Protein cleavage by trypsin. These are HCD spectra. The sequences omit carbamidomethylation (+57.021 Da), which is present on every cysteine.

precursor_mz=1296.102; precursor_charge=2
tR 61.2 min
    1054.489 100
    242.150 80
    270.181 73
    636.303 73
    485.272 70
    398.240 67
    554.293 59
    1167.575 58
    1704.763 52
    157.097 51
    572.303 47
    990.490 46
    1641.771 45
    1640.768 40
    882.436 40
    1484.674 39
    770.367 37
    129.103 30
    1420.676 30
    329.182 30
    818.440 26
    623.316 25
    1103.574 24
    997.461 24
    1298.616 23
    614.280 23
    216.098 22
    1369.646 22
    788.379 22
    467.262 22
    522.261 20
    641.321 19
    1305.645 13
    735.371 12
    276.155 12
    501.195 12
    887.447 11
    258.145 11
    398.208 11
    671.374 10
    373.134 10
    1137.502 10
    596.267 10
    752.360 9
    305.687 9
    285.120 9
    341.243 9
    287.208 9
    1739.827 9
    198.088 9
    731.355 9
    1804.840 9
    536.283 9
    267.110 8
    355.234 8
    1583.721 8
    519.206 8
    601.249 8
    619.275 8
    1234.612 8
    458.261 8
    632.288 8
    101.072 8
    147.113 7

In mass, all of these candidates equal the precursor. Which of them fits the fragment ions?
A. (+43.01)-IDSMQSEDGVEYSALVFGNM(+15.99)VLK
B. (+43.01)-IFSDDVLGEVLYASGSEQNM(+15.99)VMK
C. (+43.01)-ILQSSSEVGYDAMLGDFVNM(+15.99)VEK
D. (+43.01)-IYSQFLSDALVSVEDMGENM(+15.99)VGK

C, i.e. (+43.01)-ILQSSSEVGYDAMLGDFVNM(+15.99)VEK.

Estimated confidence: highly likely
Fragment annotation: 1054.489: y9+; 242.150: internal LQ; 270.181: b2+; 636.303: y5+; 485.272: b4+; 398.240: b3+; 554.293: b5-H2O+; 1167.575: y10+; 1704.763: y15+; 157.097: b1+; 572.303: b5+; 990.490: y9-CH4SO+; 1641.771: y15-CH4SO+ isotope; 1640.768: y15-CH4SO+; 882.436: y7+; 1484.674: y13+; 770.367: b7-H2O+; 129.103: a1+; 1420.676: y13-CH4SO+; 329.182: internal LQS; 818.440: y7-CH4SO+; 1103.574: y10-CH4SO+; 997.461: y8+; 1298.616: y11+; 216.098: internal QS; 1369.646: y12+; 788.379: b7+; 467.262: b4-H2O+; 522.261: y4+; 641.321: b6-H2O+; 1305.645: y12-CH4SO+; 735.371: y6+; 276.155: y2+; 887.447: b8+; 258.145: y2-H2O+; 671.374: y6-CH4SO+; 1739.827: y16-CH4SO+; 198.088: internal QS-H2O; 619.275: y5-NH3+; 1234.612: y11-CH4SO+; 458.261: y4-CH4SO+; 101.072: imm. Q; 147.113: y1+